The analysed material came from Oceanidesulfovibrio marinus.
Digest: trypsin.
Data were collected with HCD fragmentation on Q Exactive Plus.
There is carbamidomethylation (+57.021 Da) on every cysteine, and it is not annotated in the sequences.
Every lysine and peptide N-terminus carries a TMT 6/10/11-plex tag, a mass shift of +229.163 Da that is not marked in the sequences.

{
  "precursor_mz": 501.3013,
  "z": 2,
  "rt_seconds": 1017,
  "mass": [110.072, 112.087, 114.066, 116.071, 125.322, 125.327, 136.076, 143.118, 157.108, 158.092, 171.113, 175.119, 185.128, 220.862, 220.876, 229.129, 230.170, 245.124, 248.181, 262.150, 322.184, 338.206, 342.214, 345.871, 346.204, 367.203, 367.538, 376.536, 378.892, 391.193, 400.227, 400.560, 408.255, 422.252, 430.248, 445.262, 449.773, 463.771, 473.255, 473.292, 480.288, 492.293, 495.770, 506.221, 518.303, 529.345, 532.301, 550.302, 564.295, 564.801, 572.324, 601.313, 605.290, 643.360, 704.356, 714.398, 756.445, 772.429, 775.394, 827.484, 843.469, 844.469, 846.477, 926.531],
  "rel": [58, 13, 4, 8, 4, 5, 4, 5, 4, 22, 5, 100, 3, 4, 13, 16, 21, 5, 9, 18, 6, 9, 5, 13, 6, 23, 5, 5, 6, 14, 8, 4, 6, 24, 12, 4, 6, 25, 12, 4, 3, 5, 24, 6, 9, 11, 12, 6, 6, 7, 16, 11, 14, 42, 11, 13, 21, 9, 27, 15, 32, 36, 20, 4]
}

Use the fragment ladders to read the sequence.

Charge 2+ and m/z 501.3013 put the neutral mass of the precursor at 1000.588 Da.

The b ladder begins at 1.007 (a proton) and is read from the N-terminus:
b(n) 473.255: +472.248 = a gap (could be D + Q, or E + N, or G + W, after taking off the terminal +229.16, in either order)
b(n) 572.324: +99.069 = V
b(n) 643.360: +71.036 = A
b(n) 756.445: +113.085 = L/I
b(n) 827.484: +71.039 = A
Step from the final b ion to the whole peptide (MH+ - H2O): 156.10 = R

Partial sequence: [472.248]VALAR. I and L are not distinguished.

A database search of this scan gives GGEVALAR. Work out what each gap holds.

[TMT6plex]-GGE accounts for the 472.248 gap (calc. 472.248).
The peptide's calculated mass is 1000.587 Da.

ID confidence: probable, 90%
Assignments:
* 175.119 = y1
* 643.360 = b5
* 158.092 = y1-17
* 756.445 = b6
* 230.170 = tag ion
* 229.129 = y2-17
* 572.324 = b4
* 827.484 = b7
* 112.087 = imm. R-17
* 473.255 = b3
* 529.345 = y5
* 492.293 = parent-18^2+
* 342.214 = y3-17
* 157.108 = y1-18
* 445.262 = a3